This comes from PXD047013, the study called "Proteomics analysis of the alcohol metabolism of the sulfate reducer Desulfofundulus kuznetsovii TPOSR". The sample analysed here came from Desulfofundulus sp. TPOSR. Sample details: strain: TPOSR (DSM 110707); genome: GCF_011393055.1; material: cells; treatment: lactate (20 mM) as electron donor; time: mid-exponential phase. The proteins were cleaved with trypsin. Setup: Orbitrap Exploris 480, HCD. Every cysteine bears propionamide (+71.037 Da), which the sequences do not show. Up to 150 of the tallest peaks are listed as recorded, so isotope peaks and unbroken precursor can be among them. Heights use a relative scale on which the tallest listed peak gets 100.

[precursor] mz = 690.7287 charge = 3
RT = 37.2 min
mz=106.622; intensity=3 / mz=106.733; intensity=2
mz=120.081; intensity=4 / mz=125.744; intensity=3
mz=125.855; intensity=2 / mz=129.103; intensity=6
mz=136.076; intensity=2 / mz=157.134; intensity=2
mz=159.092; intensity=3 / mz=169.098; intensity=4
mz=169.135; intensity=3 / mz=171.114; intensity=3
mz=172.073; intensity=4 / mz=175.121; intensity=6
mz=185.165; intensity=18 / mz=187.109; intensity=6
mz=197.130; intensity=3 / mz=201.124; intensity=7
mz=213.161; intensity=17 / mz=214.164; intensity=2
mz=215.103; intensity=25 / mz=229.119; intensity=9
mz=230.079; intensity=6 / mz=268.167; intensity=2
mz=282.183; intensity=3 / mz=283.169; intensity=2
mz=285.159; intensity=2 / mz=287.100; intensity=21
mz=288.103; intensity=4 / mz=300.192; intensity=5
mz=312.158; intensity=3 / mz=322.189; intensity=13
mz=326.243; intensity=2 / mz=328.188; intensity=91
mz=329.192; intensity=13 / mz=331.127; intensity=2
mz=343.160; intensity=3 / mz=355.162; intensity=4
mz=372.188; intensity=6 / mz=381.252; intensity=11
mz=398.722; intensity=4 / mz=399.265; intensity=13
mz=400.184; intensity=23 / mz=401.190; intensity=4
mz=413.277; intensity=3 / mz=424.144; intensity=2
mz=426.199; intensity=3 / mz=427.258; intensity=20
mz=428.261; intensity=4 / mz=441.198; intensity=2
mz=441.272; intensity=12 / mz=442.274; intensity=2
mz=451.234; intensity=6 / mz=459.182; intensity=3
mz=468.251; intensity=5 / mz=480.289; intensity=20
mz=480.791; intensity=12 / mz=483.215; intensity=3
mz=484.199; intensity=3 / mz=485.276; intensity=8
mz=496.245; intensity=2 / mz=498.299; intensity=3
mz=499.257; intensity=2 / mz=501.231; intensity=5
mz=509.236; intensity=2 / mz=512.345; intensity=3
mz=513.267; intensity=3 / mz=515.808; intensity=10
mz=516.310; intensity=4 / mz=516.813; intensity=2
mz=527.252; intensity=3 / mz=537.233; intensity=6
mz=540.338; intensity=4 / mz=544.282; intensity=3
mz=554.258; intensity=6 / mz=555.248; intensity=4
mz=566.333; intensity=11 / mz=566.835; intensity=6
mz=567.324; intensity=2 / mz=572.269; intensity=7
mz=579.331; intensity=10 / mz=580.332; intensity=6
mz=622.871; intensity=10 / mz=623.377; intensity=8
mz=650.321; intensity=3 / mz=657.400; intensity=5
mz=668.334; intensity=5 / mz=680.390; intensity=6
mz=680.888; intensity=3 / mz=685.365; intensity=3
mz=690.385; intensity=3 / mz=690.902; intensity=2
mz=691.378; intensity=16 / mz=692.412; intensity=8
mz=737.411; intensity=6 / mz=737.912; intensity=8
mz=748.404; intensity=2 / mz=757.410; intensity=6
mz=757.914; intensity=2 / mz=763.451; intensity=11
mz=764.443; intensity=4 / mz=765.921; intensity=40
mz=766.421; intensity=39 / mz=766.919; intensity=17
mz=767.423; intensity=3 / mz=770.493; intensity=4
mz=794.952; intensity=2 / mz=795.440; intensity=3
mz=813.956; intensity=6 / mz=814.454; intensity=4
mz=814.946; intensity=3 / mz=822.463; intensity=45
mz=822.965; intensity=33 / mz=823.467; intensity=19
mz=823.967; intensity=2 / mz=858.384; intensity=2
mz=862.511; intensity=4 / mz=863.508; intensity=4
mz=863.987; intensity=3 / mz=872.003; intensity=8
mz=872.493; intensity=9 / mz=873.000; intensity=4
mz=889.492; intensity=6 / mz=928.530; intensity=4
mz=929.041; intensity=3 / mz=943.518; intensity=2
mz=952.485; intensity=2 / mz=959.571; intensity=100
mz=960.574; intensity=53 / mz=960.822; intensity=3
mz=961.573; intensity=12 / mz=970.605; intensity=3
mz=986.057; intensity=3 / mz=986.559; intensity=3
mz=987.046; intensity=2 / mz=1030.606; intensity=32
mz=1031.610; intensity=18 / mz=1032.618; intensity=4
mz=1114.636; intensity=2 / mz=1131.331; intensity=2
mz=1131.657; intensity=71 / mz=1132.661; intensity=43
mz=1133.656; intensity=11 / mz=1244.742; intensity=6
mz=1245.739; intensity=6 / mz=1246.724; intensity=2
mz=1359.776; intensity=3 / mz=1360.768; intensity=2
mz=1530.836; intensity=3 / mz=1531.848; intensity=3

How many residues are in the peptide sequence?
It has 19 residues.

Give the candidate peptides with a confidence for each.
VDLVLGNDITAPVAIKEFR (almost certain)

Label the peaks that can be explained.
- 959.571: y8
- 328.188: b3
- 1131.657: y10
- 960.574: y8+i
- 822.463: y15²⁺
- 1132.661: y10+i
- 765.921: y14²⁺
- 766.421: y14²⁺+i
- 822.965: y15²⁺+i
- 1030.606: y9
- 215.103: b2
- 400.184: int. LGND
- 287.100: int. GND
- 427.258: b4
- 480.289: y8²⁺
- 823.467: y15²⁺+2i
- 1031.610: y9+i
- 185.165: int. LV-CO
- 766.919: y14²⁺+2i
- 213.161: int. LV
- 322.189: y2
- 399.265: a4
- 329.192: b3+i
- 961.573: y8+2i
- 480.791: y8²⁺+i
- 441.272: int. DLVL
- 566.333: y10²⁺
- 763.451: y6
- 1133.656: y10+2i
- 381.252: int. PVAI
- 622.871: y11²⁺
- 579.331: y4
- 515.808: y9²⁺
- 229.119: int. DL
- 872.003: y16²⁺
- 623.377: y11²⁺+i
- 737.912: y13²⁺+i
- 692.412: y5
- 201.124: int. DL-CO
- 737.411: y13²⁺
- 680.390: y12²⁺
- 1244.742: y11
- 175.121: y1
- 566.835: y10²⁺+i
- 230.079: int. ND
- 1245.739: y11+i
- 813.956: y15-NH3²⁺
- 187.109: a2
- 580.332: y4+i
- 451.234: y3
- 757.410: y14-NH3²⁺
- 300.192: a3
- 428.261: b4+i
- 516.310: y9²⁺+i
- 401.190: int. LGND+i
- 1032.618: y9+2i
- 862.511: y7
- 288.103: int. GND+i
- 863.508: y7+i
- 814.454: y15-NH3²⁺+i
- 169.098: int. AP
- 120.081: imm. F
- 172.073: int. GN
- 540.338: b5
- 1359.776: y12
- 986.559: y18²⁺+i
- 343.160: int. NDI
- 171.114: int. LG
- 680.888: y12²⁺+i
- 986.057: y18²⁺
- 512.345: a5
- 767.423: y14²⁺+3i
- 197.130: int. PV
- 169.135: int. PV-CO
- 1531.848: y14+i
- 1530.836: y14
- 757.914: y14-NH3²⁺+i
- 1114.636: y10-NH3
- 285.159: int. LGN
- 214.164: int. LV+i
- 268.167: int. APV
- 823.967: y15²⁺+3i
- 516.813: y9²⁺+2i
- 442.274: int. DLVL+i
- 1360.768: y12+i
- 326.243: int. LVL

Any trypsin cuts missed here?
Missed cleavages: 1; C-terminal to K16.

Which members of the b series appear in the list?
b2, b3, b4 and b5.